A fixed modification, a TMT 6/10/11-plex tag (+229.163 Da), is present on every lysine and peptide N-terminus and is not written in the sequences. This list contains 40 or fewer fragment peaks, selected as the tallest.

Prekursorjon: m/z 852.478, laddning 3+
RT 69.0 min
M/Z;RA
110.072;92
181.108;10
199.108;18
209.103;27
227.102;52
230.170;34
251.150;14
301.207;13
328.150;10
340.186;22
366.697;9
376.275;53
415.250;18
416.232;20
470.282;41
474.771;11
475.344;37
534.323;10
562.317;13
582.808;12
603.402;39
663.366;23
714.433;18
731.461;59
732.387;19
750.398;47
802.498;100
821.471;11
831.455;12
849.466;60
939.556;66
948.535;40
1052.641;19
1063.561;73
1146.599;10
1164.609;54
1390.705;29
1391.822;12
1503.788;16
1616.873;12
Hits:
#1 ANFTSVVDTPEIIHAQQVK (confidence 99%)
Calculated monoisotopic mass: 2554.4161 Da | Explained intensity: 96% | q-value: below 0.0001 | Protein match: Nebulin (NEB, F6U1P4) | Protein's organism: Equus caballus | Order not shown by the fragments: P10-E11
Fragment ions: 110.072 -> imm(H) | 181.108 -> int. HA-28 | 199.108 -> int. TP | 209.103 -> int. HA | 227.102 -> int. PE | 230.170 -> cleaved tag | 251.150 -> int. IH | 301.207 -> b1 | 328.150 -> int. TPE | 340.186 -> int. PEI | 376.275 -> y1 | 415.250 -> b2 | 470.282 -> y6^2+ | 475.344 -> y2 | 534.323 -> a3 | 562.317 -> b3 | 603.402 -> y3 | 663.366 -> b4 | 714.433 -> y4-17 | 731.461 -> y4 | 732.387 -> b5-18 | 750.398 -> b5 | 802.498 -> y5 | 821.471 -> a6 | 831.455 -> b6-18 | 849.466 -> b6 | 939.556 -> y6 | 948.535 -> b7 | 1052.641 -> y7 | 1063.561 -> b8 | 1146.599 -> b9-18 | 1164.609 -> b9 | 1390.705 -> b11 | 1391.822 -> y10 | 1503.788 -> b12 | 1616.873 -> b13

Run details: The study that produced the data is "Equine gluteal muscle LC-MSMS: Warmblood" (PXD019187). Organism of origin: Equus caballus. Snap-frozen gluteal muscle in RIPA buffer; FASP trypsin digest; C18 desalting; TMT10 labelling, pooled; OFFGEL fractionation into 12 fractions; EASY-nLC 1200 C18 nano-LC; Q Exactive HF-X, top 20 HCD. Sample details: strain: Warmblood; material: gluteus medius muscle; mixed groups: myofibrillar myopathy and control horses in one TMT10 set; extract: RIPA buffer protein extract, tryptic peptides. Digest: trypsin.